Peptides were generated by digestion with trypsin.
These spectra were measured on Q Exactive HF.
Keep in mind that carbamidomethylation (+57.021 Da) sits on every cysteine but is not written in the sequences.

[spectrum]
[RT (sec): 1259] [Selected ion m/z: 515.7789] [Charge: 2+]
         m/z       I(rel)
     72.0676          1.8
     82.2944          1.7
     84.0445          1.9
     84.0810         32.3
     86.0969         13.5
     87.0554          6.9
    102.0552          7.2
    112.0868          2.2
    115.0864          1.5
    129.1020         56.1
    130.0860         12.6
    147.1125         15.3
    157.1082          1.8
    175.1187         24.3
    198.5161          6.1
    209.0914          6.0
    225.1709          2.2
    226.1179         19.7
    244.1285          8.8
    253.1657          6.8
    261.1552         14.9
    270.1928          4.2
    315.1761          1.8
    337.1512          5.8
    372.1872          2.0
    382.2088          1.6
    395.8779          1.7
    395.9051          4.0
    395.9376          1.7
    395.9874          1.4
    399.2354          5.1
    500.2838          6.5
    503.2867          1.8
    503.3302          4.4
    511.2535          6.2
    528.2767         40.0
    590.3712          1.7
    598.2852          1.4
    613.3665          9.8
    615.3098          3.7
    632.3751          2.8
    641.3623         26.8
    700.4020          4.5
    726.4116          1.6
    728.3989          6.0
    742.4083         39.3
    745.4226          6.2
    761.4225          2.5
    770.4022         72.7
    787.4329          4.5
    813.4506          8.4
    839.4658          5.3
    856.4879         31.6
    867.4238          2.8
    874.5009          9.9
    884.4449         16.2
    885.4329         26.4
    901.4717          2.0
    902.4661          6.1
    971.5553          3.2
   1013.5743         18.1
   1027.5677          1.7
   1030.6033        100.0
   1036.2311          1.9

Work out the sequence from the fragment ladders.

Precursor m/z = 515.7789, charge = 2+, neutral mass = 1029.543 Da.

From a start of water plus a proton (19.018), the y ions read from the C-terminal end:
y1 147.1125: +128.0947 = K
y2 261.1552: +114.0427 = N
y4 503.2867: +242.1315 = maybe E + L/I, or K + N; order not shown
Beyond the last y ion, up to the whole peptide (MH+): 527.26 = a gap that this step does not resolve

For the b series, read from the N-terminus and start from a proton (1.007):
b2 270.1928: +269.1855 = maybe L/I + R; order not shown
b3 399.2354: +129.0426 = E
b4 528.2767: +129.0413 = E
b5 641.3623: +113.0856 = L/I
b6 770.4022: +129.0399 = E
b7 884.4449: +114.0427 = N
MH+ less water exceeds the last b ion by 128.10, corresponding to K

Partial sequence: <269.1855>EELENK. Read L as L or I.

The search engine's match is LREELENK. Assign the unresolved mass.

Gap 269.1855 -> LR (269.185)
The peptide's calculated mass is 1029.545 Da.

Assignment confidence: secure, 99%
Annotated peaks: 84.0445 = immonium E-H2O, 84.0810 = immonium K-NH3, 86.0969 = immonium L/I, 87.0554 = immonium N, 102.0552 = immonium E, 112.0868 = immonium R-NH3, 129.1020 = y(1)-H2O+, 130.0860 = y(1)-NH3+, 147.1125 = y(1)+, 244.1285 = y(2)-NH3+, 253.1657 = b(2)-NH3+, 261.1552 = y(2)+, 270.1928 = b(2)+, 372.1872 = y(3)-H2O+, 382.2088 = b(3)-NH3+, 399.2354 = b(3)+, 500.2838 = a(4)+, 503.2867 = y(4)+, 511.2535 = b(4)-NH3+, 528.2767 = b(4)+, 613.3665 = a(5)+, 641.3623 = b(5)+, 742.4083 = a(6)+, 770.4022 = b(6)+, 867.4238 = b(7)-NH3+, 884.4449 = b(7)+
Another precursor seems to contribute: RLEESLKR [z=2] - 175.1187 = y(1)+, 503.3302 = y(4)+, 615.3098 = b(5)+, 632.3751 = y(5)+, 856.4879 = b(7)+, 874.5009 = y(7)+